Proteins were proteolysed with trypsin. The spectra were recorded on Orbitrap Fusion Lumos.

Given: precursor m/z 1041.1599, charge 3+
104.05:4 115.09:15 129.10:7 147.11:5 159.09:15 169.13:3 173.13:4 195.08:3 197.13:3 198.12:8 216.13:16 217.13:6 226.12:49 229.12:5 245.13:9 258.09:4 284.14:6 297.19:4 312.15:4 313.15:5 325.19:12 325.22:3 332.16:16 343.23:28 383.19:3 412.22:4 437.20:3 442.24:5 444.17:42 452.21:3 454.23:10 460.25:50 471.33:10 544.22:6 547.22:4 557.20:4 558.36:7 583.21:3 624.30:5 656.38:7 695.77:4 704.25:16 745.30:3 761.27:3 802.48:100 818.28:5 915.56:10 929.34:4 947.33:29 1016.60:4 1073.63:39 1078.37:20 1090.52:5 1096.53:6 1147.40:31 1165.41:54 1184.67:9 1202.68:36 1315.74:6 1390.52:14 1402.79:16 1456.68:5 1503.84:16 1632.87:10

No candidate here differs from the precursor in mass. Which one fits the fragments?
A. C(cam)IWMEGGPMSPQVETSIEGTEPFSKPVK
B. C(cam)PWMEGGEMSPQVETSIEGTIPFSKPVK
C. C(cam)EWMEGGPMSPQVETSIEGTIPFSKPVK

B, namely C(cam)PWMEGGEMSPQVETSIEGTIPFSKPVK. The b and y ions that match come to 5 for A, 22 for B and 17 for C.

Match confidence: high, 90%
Competing matches: PC(cam)WMEGGEMSPQVETSIEGTIPFSKPVK [very low, 5%]
Identified fragments under the best match:
m/z 104.05: imm(M)
m/z 129.10: y1-H2O+
m/z 147.11: y1+
m/z 159.09: imm(W)
m/z 169.13: internal-PV-CO
m/z 197.13: internal-PV
m/z 198.12: internal-PQ-CO
m/z 216.13: internal-SK
m/z 217.13: internal-PF-CO
m/z 226.12: internal-PQ
m/z 229.12: internal-VE
m/z 245.13: internal-PF
m/z 258.09: b2+
m/z 284.14: internal-PW
m/z 313.15: internal-SPQ
m/z 325.19: internal-PQV
m/z 325.22: y3-H2O+
m/z 332.16: internal-PFS
m/z 343.23: y3+
m/z 412.22: internal-SPQV
m/z 444.17: b3+
m/z 454.23: internal-PQVE
m/z 460.25: internal-PFSK
m/z 471.33: y4+
m/z 544.22: internal-PWME
m/z 557.20: b4-H2O+
m/z 558.36: y5+
m/z 704.25: b5+
m/z 761.27: b6+
m/z 802.48: y7+
m/z 818.28: b7+
m/z 915.56: y8+
m/z 947.33: b8+
m/z 1016.60: y9+
m/z 1073.63: y10+
m/z 1078.37: b9+
m/z 1147.40: b10-H2O+
m/z 1165.41: b10+
m/z 1184.67: y11-H2O+
m/z 1202.68: y11+
m/z 1315.74: y12+
m/z 1390.52: b12+
m/z 1402.79: y13+
m/z 1503.84: y14+
m/z 1632.87: y15+